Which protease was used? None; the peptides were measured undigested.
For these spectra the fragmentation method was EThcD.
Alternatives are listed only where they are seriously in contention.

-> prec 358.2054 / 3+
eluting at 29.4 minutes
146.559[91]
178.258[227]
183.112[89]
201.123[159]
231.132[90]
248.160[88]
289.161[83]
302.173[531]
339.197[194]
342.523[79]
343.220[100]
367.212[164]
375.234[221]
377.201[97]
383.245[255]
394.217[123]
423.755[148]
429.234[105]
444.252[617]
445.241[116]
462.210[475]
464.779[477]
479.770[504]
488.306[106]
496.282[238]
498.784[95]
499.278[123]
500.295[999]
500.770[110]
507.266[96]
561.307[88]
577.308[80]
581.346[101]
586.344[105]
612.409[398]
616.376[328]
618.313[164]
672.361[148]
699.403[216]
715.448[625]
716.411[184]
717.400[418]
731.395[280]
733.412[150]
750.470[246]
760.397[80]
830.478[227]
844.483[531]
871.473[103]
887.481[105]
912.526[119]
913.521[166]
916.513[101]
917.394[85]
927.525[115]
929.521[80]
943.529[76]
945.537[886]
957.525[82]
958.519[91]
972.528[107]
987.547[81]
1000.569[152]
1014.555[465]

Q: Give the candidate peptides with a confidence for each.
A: GSYHRIRAL
Probability correct: 99%

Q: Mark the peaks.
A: y8^3+ = 339.197, z3 = 343.220, z6^2+ = 375.234, y6^2+ = 383.245, c7^2+ = 444.252, c4 = 462.210, y7^2+ = 464.779, c8^2+ = 479.770, y8-H2O^2+ = 499.278, z5 = 612.409, c5 = 618.313, c6 = 731.395, z6+H = 750.470, c7 = 887.481, z7 = 912.526, c8-H = 957.525, c8 = 958.519, z8+H = 1000.569